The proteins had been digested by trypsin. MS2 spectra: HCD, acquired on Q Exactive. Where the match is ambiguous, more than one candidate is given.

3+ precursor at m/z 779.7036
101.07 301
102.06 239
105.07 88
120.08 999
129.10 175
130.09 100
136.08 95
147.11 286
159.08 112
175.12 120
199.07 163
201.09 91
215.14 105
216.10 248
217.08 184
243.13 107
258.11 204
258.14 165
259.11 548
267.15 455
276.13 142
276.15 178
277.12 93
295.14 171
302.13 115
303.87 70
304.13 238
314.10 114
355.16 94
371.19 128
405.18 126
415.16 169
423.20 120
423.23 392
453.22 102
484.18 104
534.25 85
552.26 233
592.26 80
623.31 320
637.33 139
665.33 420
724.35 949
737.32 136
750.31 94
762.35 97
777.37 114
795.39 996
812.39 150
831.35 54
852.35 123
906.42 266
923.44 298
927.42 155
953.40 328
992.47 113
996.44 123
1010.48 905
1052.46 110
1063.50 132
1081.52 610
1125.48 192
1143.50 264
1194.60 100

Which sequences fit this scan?
FFQELFDSELASQATAEFEK - firm

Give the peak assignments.
y1 +K: 147.11
y2 +E: 276.15
y3 +F: 423.23
y4 +E: 552.26
y5 +A: 623.31
y6 +T: 724.35
y7 +A: 795.39
y8 +Q: 923.44
y9 +S: 1010.48
y10 +A: 1081.52
y11 +L: 1194.60
b2 +FF: 295.14
b3 +Q: 423.20
b5 +EL: 665.33
b6 +F: 812.39
b7 +D: 927.42
b9 +SE: 1143.50
y1-H2O: 129.10
y1-NH3: 130.09
y2-H2O: 258.14
y4-H2O: 534.25
y7-H2O: 777.37
y8-NH3: 906.42
y8-H2O^2: 453.22
y9-H2O: 992.47
y10-H2O: 1063.50
b8-H2O: 996.44
b9-H2O: 1125.48
a2: 267.15
a5: 637.33
AS internal: 159.08
SE-H2O internal: 199.07
AE internal: 201.09
EL-CO internal: 215.14
SQ internal: 216.10
SE internal: 217.08
EL internal: 243.13
QE internal: 258.11
EF-H2O internal: 259.11
FQ internal: 276.13
EF internal: 277.12
TAE internal: 302.13
QEL internal: 371.19
FQE internal: 405.18
imm(Q): 101.07
imm(E): 102.06
imm(F): 120.08

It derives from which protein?
Peroxisomal biogenesis factor 19 (PEX19, P40855), residues 70 to 89.

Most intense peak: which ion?
The peak at m/z 120.08 is assigned to imm(F), which represents the immonium ion of phenylalanine.